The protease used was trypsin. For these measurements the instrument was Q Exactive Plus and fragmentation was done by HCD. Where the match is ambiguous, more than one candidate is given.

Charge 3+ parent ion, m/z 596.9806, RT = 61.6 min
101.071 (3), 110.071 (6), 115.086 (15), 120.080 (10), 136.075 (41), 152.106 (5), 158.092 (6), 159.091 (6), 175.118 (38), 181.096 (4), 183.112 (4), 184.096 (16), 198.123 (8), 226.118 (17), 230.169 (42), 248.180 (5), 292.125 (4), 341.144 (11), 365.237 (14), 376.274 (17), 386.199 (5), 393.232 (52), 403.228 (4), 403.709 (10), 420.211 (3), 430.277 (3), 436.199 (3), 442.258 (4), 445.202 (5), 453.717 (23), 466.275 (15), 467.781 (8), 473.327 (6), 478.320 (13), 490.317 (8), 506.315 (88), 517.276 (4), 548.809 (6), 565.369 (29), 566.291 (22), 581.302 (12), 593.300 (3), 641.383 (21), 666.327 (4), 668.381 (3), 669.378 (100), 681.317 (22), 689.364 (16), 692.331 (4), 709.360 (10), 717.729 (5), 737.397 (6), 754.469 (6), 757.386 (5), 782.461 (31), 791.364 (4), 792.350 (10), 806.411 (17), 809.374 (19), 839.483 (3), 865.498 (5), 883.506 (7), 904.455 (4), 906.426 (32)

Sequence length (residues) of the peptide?
Residues: 11.

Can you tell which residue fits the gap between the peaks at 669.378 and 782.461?
Gap of 113.083 observed, consistent with residue mass 113.084 for leucine or isoleucine (L/I).

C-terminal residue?
R = arginine.

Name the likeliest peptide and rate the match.
(tmt)-YLYLTPQDYK(succ)R (probable)

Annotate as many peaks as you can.
669.378 is b3, 506.315 is b2, 393.232 is b1, 230.169 is whole tag, 136.075 is imm Y, 175.118 is y1, 906.426 is y6, 782.461 is b4, 453.717 is y6++, 566.291 is y3, 681.317 is y4, 641.383 is a3, 809.374 is y5, 226.118 is internal PQ, 365.237 is a1, 478.320 is a2, 341.144 is internal PQD, 792.350 is y5-NH3, 198.123 is internal PQ-CO, 883.506 is b5, 158.092 is y1-NH3, 754.469 is a4, 865.498 is b5-H2O, 445.202 is y6-NH3++, 386.199 is y2-NH3, 403.228 is y2, 791.364 is y5-H2O, 101.071 is imm Q

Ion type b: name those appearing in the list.
b1, b2, b3, b4 and b5.

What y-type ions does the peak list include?
y1, y2, y3, y4, y5 and y6.

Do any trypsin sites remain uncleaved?
No missed cleavages.

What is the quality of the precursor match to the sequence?
The theoretical m/z is 596.9838, which gives an error of -5.4 ppm.